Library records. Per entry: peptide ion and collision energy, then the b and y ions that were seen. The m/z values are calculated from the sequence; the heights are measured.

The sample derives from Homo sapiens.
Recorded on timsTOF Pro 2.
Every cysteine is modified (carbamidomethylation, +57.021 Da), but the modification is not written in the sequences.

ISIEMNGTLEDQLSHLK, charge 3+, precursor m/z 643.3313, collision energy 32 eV
"592.320","1000" [y10++]
"743.372","842" [y13++]
"807.893","607" [y14++]
"260.197","602" [y2]
"907.951","578" [y16++]
"969.500","438" [y8]
"485.254","428" [y8++]
"864.435","396" [y15++]
"745.355","366" [b7]
"443.250","348" [b4]
"397.256","315" [y3]
"840.457","307" [y7]
"484.288","300" [y4]
"1183.632","289" [y10]
"677.852","251" [y12++]
"1354.696","246" [y12]
"846.403","227" [b8]
"1240.653","219" [y11]
"597.372","142" [y5]
"725.430","120" [y6]
"620.830","118" [y11++]
"1082.584","70" [y9]

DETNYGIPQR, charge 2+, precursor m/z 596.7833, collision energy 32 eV
"400.230","1000" [y3]
"847.442","987" [y7]
"948.490","886" [y8]
"623.231","859" [b5]
"570.336","678" [y5]
"513.314","638" [y4]
"346.124","604" [b3]
"680.252","443" [b6]
"733.399","429" [y6]
"303.178","242" [y2]

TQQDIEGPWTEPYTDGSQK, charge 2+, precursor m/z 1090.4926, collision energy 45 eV
"419.225","1000" [y4]
"1125.506","685" [y10]
"473.199","609" [b4]
"772.347","582" [b7]
"715.326","486" [b6]
"1285.570","343" [b11]
"895.416","301" [y8]